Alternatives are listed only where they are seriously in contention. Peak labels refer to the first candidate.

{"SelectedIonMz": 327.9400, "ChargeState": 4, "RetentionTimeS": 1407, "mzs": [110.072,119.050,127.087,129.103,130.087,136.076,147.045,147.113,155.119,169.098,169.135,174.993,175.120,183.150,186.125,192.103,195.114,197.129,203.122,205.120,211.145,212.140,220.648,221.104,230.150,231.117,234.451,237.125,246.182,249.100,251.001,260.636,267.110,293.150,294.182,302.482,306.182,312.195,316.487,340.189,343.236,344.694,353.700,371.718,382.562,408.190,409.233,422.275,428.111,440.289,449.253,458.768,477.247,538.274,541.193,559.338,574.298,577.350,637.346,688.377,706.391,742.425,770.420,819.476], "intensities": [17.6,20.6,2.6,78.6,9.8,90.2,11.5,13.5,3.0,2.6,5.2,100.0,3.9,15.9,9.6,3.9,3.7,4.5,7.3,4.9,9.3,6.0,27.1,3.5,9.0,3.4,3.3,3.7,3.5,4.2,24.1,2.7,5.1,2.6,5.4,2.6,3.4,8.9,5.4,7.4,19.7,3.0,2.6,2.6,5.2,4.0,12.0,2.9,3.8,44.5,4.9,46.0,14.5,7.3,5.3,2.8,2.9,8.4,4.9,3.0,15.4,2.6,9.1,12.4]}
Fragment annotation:
136.076  imm(Y)
129.103  y1-H2O
458.768  y8(2+)
440.289  y4
220.648  y4(2+)
343.236  y3
110.072  imm(H)
183.150  int. PL-CO
706.391  y6
477.247  int. PLEH
147.113  y1
819.476  y7
130.087  y1-NH3
211.145  int. PL
230.150  int. TK
577.350  y5
340.189  int. PLE
212.140  int. TK-H2O
294.182  int. PPV
169.135  int. PV-CO
382.562  y10(3+)
267.110  int. EH
197.129  int. PV
249.100  int. EH-H2O
237.125  a2
195.114  int. PP
246.182  y2
306.182  y8(3+)
688.377  y6-H2O
344.694  y6-H2O(2+)
422.275  y4-H2O
574.298  int. PLEHP
353.700  y6(2+)
Proposed peptides:
- YTKPLEHPPVK, 99%
Modified residues: none
Formula: C62H97N15O16
Precursor mass error: +5.4 ppm
Bonds covered: 9 of 10
From protein: tRNA-splicing endonuclease subunit Sen2 (TSEN2, Q8NCE0)
Position in protein: 132-142

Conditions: Species sampled: Homo sapiens. How were the ions fragmented? By HCD.